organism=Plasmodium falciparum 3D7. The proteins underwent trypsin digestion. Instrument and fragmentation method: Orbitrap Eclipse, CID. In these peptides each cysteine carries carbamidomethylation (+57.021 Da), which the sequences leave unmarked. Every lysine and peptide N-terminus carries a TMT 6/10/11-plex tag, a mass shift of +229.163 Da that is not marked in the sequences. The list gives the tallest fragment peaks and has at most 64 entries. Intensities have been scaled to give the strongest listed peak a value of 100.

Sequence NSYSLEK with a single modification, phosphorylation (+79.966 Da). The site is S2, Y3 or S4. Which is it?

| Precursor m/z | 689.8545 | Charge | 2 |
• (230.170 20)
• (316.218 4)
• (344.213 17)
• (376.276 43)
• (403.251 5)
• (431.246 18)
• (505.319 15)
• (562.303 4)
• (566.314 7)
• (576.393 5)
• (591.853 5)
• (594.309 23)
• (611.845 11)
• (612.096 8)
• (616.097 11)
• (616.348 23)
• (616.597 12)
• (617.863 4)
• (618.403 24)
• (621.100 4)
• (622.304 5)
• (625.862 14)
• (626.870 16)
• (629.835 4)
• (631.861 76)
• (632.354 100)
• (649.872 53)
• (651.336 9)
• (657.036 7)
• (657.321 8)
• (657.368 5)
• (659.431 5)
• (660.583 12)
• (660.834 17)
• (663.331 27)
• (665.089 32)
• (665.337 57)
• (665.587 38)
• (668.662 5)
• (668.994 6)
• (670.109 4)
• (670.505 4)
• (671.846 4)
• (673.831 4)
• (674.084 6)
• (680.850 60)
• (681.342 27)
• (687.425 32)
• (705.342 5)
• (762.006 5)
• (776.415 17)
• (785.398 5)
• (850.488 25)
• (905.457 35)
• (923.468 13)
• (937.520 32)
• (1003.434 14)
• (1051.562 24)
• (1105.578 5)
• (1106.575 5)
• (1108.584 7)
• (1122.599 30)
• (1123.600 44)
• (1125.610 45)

site: S4 | peptide: NSYS(+79.97)LEK. ion(s): b(3) at 594.309 and y(4) at 785.398 | fits: S4 | does not fit: Y3. The evidence from b(2) at 431.246, b(3) at 594.309 and y(4) at 785.398 fits S4 and not S2.

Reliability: 0.99
Peak labels: prec-H2O 2+ 680.85; y(1) 376.28; b(6)-H3PO4 905.46; y(6)-H3PO4 937.52; y(4)-H3PO4 687.43; b(4)-H3PO4 663.33; prec-NH3 2+ 681.34; y(5)-H3PO4 850.49; y(3) 618.40; b(3) 594.31; whole tag 230.17; b(2) 431.25; b(1) 344.21; b(5)-H3PO4 776.42; y(2) 505.32; b(6) 1003.43; a(3) 566.31; a(2) 403.25; y(4) 785.40; a(1) 316.22